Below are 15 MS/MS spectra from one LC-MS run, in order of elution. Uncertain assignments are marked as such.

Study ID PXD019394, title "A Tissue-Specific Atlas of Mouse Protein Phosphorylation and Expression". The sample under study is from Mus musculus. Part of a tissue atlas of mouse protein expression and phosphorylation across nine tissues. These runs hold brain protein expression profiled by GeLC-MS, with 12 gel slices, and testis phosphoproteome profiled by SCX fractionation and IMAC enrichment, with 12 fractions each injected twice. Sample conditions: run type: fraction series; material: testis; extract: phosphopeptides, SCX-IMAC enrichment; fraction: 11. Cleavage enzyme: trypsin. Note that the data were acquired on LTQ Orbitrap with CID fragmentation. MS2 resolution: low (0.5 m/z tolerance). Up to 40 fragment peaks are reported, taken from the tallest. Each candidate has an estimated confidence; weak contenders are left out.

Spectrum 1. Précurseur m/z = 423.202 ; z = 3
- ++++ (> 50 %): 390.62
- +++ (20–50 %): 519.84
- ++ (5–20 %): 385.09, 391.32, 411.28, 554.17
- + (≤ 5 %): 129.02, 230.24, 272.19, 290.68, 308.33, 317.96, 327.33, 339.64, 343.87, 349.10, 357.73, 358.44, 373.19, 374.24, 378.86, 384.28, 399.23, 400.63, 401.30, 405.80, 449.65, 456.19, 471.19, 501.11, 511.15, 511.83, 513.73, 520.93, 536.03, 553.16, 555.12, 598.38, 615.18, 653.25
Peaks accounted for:
  373.19 y3+
  554.17 y4+
  653.25 y5+
  384.28 y6++
  519.84 y9++
  230.24 b2+
  357.73 b7++
  378.86 y7-H3PO4++
  399.23 b8-H3PO4++
  390.62 precursor-H3PO4+++
  555.12 y4+ iso1
Candidate: TKPSSNVT(+79.97)PEK
Estimated confidence: 99%
Modifications: phosphorylation on T8 | Protein match: Tudor domain-containing protein 1 (Tdrd1, Q99MV1) | Neutral mass: 1266.584 Da

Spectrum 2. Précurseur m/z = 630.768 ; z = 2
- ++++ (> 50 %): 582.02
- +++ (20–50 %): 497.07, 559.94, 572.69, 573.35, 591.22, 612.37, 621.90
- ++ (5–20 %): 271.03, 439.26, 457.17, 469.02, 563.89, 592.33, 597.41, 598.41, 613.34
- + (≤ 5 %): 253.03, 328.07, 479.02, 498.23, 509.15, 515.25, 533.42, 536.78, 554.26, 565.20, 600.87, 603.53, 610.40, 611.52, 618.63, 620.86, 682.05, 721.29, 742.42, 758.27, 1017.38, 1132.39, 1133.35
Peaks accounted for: -
Candidate: unknown
Neutral mass: 1259.521 Da

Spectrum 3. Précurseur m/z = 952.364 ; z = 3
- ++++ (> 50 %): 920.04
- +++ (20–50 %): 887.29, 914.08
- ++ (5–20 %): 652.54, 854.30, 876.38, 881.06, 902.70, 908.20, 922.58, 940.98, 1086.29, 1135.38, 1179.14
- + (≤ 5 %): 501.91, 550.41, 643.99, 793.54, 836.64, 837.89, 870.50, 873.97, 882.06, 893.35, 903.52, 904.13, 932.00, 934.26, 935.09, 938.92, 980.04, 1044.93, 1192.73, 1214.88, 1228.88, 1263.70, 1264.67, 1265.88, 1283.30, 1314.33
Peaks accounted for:
  501.91 y10++
  652.54 y13++
  793.54 y15++
  922.58 y17++
  980.04 y18++
  1192.73 y21++
  1263.70 y23++
  1179.14 y22-H3PO4++
  920.04 precursor-H3PO4+++
Candidate: NNTAADT(+79.97)EDEES(+79.97)DGEDRGGGTSGVRR
Estimated confidence: 70%
Runners-up: NNTAADT(+79.97)EDEESDGEDRGGGTS(+79.97)GVRR, 10%; NNT(+79.97)AADTEDEES(+79.97)DGEDRGGGTSGVRR, 5%
The fragments leave the site open.
Protein match: Isoform 2 of Nipped-B-like protein (Nipbl, Q6KCD5-2) | Neutral mass: 2854.070 Da

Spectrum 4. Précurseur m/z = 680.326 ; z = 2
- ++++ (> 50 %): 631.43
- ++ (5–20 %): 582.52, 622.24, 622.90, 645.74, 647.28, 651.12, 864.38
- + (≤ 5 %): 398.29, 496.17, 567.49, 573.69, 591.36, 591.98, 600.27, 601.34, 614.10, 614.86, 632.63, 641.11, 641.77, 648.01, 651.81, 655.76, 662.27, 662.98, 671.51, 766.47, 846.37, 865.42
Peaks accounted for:
  600.27 y5+
  864.38 y7+
  582.52 y5-H2O+
  766.47 y7-H3PO4+
  662.27 b6-H3PO4+
  631.43 precursor-H3PO4++
  671.51 precursor-H2O++
  601.34 y5+ iso1
  865.42 y7+ iso1
Candidate: SKLS(+79.97)PS(+79.97)PSLRK
Estimated confidence: 55%
Runners-up: S(+79.97)KLSPS(+79.97)PSLRK, 30%
The fragments leave the site open.
Protein match: Zinc finger CCCH domain-containing protein 13 (Zc3h13, E9Q784) | Neutral mass: 1358.637 Da

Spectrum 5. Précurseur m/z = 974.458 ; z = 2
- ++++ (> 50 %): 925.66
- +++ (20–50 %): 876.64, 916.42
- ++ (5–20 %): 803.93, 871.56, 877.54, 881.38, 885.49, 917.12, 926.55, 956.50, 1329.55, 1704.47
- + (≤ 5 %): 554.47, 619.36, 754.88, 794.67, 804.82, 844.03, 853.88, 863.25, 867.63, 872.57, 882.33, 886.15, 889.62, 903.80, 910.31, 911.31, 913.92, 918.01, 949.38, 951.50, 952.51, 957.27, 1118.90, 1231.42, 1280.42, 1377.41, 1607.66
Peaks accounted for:
  619.36 y5+
  1377.41 y12+
  1329.55 b13+
  1704.47 b16+
  871.56 y8-H3PO4+
  881.38 b10-H3PO4+
  1231.42 b13-H3PO4+
  803.93 b16-H3PO4++
  925.66 precursor-H3PO4++
  872.57 y8-H3PO4+ iso1
  882.33 b10-H3PO4+ iso1
Candidate: AKTQAAGPSS(+79.97)PPRPPT(+79.97)PK
Estimated confidence: 75%
Runners-up: AKTQAAGPS(+79.97)SPPRPPT(+79.97)PK, 10%
The fragments leave the site open.
Protein match: DNA repair protein XRCC1 (Xrcc1, Q60596) | Neutral mass: 1946.901 Da

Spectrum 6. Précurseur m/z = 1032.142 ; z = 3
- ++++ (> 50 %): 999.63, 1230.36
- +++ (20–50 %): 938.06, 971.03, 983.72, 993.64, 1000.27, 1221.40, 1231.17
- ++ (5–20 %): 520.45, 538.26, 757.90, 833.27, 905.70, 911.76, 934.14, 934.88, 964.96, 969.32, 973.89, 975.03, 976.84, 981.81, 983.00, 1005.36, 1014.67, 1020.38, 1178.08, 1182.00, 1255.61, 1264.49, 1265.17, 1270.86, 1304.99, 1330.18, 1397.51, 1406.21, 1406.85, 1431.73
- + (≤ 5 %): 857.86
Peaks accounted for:
  969.32 y11+
  857.86 y18++
  975.03 y20++
  1182.00 y25++
  1230.36 y26++
  1406.21 y29++
  938.06 y29+++
  971.03 y30+++
  934.14 b19++
  1178.08 b24++
  983.72 b31+++
  1264.49 y27-H3PO4++
  538.26 b6-H3PO4+
  1014.67 b21-H3PO4++
  1265.17 b28-H3PO4++
  1221.40 b25++ or y26-H2O++
  999.63 precursor-H3PO4+++
Candidate: SPVGKS(+79.97)PPATGSAYGSSQKEESAASGGAAYSK
Estimated confidence: 65%
Runners-up: S(+79.97)PVGKSPPATGSAYGSSQKEESAASGGAAYSK, 10%; SPVGKSPPATGS(+79.97)AYGSSQKEESAASGGAAYSK, 5%
The fragments leave the site open.
Protein match: Thyroid hormone receptor-associated protein 3 (Thrap3, Q569Z6) | Neutral mass: 3093.404 Da

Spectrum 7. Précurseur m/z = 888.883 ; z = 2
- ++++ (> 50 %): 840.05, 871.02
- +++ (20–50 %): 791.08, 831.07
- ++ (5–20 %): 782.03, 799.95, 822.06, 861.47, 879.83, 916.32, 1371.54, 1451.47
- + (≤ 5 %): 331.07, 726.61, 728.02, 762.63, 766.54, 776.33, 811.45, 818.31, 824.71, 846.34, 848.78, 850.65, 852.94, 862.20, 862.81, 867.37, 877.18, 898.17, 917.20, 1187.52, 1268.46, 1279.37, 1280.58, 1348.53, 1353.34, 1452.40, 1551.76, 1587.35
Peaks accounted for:
  331.07 y3+
  861.47 y7+
  1451.47 y12+
  726.61 y12++
  916.32 b8+
  1279.37 b11+
  728.02 y13-H3PO4++
  811.45 y14-H2O++
  818.31 b8-H3PO4+
  898.17 b8-H2O+
  1348.53 b12-H3PO4+
  840.05 precursor-H3PO4++
  879.83 precursor-H2O++
  917.20 b8+ iso1
  1452.40 y12+ iso1
Candidate: HSTPS(+79.97)PTKYSLS(+79.97)PSK
Estimated confidence: 55%
Runners-up: HST(+79.97)PSPTKYSLS(+79.97)PSK, 15%; HSTPS(+79.97)PTKYSLSPS(+79.97)K, 5%; HSTPS(+79.97)PTKYS(+79.97)LSPSK, 5%
The fragments leave the site open.
Protein match: E3 SUMO-protein ligase RanBP2 (Ranbp2, Q9ERU9) | Neutral mass: 1775.751 Da

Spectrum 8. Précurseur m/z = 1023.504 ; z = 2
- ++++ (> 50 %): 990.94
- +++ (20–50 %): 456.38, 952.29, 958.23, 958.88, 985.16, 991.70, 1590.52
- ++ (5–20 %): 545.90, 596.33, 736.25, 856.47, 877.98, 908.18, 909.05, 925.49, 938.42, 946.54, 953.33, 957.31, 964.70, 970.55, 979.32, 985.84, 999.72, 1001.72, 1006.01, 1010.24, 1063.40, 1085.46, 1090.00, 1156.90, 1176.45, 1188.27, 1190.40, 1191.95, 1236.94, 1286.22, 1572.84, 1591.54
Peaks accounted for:
  456.38 y4+
  856.47 y8+
  957.31 y9+
  1085.46 y10+
  736.25 y14++
  908.18 y17++
  1190.40 b11+
  1590.52 b15+
  1591.54 b15+ iso1
Candidate: TETQDTAVDKTPSTDPALR
Estimated confidence: 90%
Modifications: none | Protein match: Acrosomal protein KIAA1210 (Kiaa1210, E9Q0C6) | Neutral mass: 2044.993 Da

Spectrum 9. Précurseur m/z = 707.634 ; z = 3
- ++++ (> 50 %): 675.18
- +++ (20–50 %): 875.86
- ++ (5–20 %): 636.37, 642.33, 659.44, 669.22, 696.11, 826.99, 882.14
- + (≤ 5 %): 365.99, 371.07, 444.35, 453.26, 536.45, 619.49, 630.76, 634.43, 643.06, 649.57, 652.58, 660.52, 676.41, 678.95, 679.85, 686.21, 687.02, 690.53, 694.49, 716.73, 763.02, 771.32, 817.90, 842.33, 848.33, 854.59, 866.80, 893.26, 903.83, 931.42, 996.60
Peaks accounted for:
  634.43 y10++
  875.86 y15++
  854.59 b8+
  652.58 b11++
  696.11 b12++
  642.33 y5-H2O+
  444.35 y8-H3PO4++
  826.99 y15-H3PO4++
  675.18 precursor-H3PO4+++
Candidate: KLEPISGES(+79.97)DS(+79.97)SADDVRR
Estimated confidence: 30%
Runners-up: KLEPISGES(+79.97)DSS(+79.97)ADDVRR, 30%; KLEPIS(+79.97)GES(+79.97)DSSADDVRR, 15%; KLEPIS(+79.97)GESDSS(+79.97)ADDVRR, 10%
The fragments leave the site open.
Protein match: Centromere protein U (Cenpu, Q8C4M7) | Neutral mass: 2119.880 Da

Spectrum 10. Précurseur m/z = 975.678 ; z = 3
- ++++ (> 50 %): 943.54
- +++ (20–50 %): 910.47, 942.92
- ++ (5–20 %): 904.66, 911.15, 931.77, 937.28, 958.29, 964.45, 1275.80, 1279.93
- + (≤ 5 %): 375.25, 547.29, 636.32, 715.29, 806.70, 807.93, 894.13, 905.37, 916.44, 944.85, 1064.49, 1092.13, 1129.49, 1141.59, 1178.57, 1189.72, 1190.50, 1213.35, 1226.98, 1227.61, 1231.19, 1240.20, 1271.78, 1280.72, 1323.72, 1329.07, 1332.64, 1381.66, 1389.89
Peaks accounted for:
  375.25 y3+
  547.29 y5+
  958.29 y8+
  1240.20 y10+
  806.70 y13++
  1178.57 y19++
  1329.07 y22++
  931.77 y23+++
  1275.80 b21++
  1332.64 b22++
  1389.89 b23++
  1129.49 y19-H3PO4++
  1279.93 y22-H3PO4++
  1226.98 b21-H3PO4++
  942.92 precursor-H3PO4+++
Candidate: MHDGELEQEEDDEKS(+79.97)DS(+79.97)EDGDLDK
Estimated confidence: 90%
Modifications: phosphorylation on S15 and phosphorylation on S17 | Protein match: Midasin (Mdn1, A2ANY6) | Neutral mass: 2924.012 Da

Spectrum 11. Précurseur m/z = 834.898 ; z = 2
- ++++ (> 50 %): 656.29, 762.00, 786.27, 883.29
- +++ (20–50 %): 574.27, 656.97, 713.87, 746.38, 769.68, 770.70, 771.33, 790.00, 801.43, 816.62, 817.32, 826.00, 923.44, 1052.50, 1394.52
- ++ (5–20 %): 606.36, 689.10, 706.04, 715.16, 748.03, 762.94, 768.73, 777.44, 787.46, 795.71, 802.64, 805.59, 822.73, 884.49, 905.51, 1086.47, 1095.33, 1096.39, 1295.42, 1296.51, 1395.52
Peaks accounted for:
  574.27 y5+
  689.10 y6+
  786.27 y7+
  923.44 y8+
  1052.50 y9+
  656.29 y11++
  713.87 y12++
  746.38 b6+
  883.29 b7+
  1095.33 b9+
  1295.42 b11+
  1394.52 b12+
  762.00 b13++
  826.00 precursor-H2O++
  787.46 y7+ iso1
  884.49 b7+ iso1
  1096.39 b9+ iso1
  1296.51 b11+ iso1
  1395.52 b12+ iso1
Candidate: (+42.01)-SLDMKEHPDAEVQK
Estimated confidence: 99%
Modifications: acetylation on the N-terminus | Protein match: Thiopurine S-methyltransferase (Tpmt, O55060) | Neutral mass: 1667.781 Da

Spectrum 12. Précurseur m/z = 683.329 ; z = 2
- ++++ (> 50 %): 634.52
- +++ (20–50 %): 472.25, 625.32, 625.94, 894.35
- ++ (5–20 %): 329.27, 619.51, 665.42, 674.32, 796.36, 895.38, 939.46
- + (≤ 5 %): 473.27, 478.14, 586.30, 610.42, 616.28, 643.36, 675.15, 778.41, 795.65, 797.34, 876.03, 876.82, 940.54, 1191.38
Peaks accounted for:
  894.35 y8+
  472.25 b4+
  586.30 y6-H3PO4+
  796.36 y8-H3PO4+
  665.42 b6-NH3+
  939.46 b9-H3PO4+
  329.27 y3+ or a3+
  634.52 precursor-H3PO4++
  674.32 precursor-H2O++
  473.27 b4+ iso1
  895.38 y8+ iso1
  940.54 b9-H3PO4+ iso1
Candidate: RISDPLTSS(+79.97)PGR
Estimated confidence: 80%
Runners-up: RISDPLTS(+79.97)SPGR, 5%
The fragments leave the site open.
Protein match: DNA replication licensing factor MCM2 (Mcm2, P97310) | Neutral mass: 1364.643 Da

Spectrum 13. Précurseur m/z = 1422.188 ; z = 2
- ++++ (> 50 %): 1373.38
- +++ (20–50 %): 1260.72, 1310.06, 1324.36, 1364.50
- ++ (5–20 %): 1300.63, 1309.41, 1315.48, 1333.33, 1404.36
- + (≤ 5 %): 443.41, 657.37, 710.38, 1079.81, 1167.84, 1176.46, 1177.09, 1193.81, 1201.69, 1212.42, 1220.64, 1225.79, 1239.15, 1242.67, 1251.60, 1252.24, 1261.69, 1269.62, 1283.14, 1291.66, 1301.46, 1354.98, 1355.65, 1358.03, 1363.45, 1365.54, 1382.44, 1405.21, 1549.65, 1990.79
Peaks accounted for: -
Candidate: unknown
Neutral mass: 2842.361 Da

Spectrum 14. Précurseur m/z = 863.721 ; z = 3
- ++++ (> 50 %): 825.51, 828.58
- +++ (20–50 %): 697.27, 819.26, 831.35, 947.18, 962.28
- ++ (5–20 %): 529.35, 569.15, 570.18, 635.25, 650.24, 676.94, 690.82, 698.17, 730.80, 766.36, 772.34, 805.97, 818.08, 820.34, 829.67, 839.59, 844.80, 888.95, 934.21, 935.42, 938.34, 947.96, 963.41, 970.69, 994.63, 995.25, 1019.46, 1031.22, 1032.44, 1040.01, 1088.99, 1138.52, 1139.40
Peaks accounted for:
  697.27 y6+
  1138.52 y10+
  730.80 y13++
  828.58 y15++
  962.28 y18++
  1088.99 y20++
  934.21 b8+
  690.82 b12++
  947.18 b17++
  995.25 b18++
  805.97 b22+++
  1040.01 y20-H3PO4++
  569.15 b5-H3PO4+
  825.51 y22+++ or y7+
  938.34 b17-NH3++ or b17-H2O++
  1031.22 b9+ or b19++
  831.35 precursor-H3PO4+++
  698.17 y6+ iso1
  1139.40 y10+ iso1
Candidate: DC(+57.02)HSS(+79.97)PGIPVHLAGQQQPAPC(+57.02)PR
Estimated confidence: 80%
Runners-up: DC(+57.02)HS(+79.97)SPGIPVHLAGQQQPAPC(+57.02)PR, 20%
The fragments leave the site open.
Protein match: BRCA2 and MEILB2-associating protein 1 (Brme1, A0A6F8PYC8) | Neutral mass: 2588.141 Da

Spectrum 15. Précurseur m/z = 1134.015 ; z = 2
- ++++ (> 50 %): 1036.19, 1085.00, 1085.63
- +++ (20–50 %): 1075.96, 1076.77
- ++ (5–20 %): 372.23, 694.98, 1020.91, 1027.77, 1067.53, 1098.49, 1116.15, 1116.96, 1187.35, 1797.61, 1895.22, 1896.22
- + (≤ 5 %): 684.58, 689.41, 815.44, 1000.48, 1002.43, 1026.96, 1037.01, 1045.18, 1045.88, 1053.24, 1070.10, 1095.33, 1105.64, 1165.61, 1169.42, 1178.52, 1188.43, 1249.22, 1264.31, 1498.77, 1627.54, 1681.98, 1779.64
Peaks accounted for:
  372.23 y3+
  689.41 y6+
  1070.10 y18++
  684.58 b6+
  1000.48 b9+
  1002.43 y9-H3PO4+
  1169.42 y10-H3PO4+
  1779.64 y15-H2O+
  1020.91 y18-H3PO4++
  1627.54 b14-H3PO4+
  1085.00 precursor-H3PO4++
Candidate: KIVETINSDS(+79.97)DS(+79.97)EFGIPKK
Estimated confidence: 75%
Runners-up: KIVETINS(+79.97)DSDS(+79.97)EFGIPKK, 10%; KIVETINS(+79.97)DS(+79.97)DSEFGIPKK, 10%
The fragments leave the site open.
Protein match: DNA topoisomerase 2-beta (Top2b, Q64511) | Neutral mass: 2266.015 Da